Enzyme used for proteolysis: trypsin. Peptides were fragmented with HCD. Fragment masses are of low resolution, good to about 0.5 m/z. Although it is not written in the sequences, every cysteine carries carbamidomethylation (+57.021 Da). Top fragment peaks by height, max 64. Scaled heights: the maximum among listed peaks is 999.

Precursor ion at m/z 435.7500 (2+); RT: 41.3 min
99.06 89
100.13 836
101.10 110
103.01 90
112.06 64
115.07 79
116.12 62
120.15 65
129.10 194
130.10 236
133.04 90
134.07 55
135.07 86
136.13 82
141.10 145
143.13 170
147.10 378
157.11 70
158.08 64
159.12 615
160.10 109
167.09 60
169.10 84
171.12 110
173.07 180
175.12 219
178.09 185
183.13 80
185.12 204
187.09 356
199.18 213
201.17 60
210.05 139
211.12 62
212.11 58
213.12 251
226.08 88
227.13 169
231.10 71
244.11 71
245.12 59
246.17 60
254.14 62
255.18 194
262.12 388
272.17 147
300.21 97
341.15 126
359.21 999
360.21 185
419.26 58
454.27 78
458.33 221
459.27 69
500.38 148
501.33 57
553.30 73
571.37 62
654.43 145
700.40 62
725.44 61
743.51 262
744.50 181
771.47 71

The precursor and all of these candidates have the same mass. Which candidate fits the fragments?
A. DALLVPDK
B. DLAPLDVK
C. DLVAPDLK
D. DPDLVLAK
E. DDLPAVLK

DALLVPDK, labeled A.

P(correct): 99%
Peak assignments: 147.10 = y1; 262.12 = y2; 359.21 = y3; 458.33 = y4; 571.37 = y5; 187.09 = b2; 300.21 = b3; 129.10 = y1-H2O; 130.10 = y1-NH3; 244.11 = y2-H2O; 341.15 = y3-H2O; 553.30 = y5-H2O; 169.10 = b2-H2O; 159.12 = a2; 272.17 = a3; 360.21 = y3 M+1; 459.27 = y4 M+1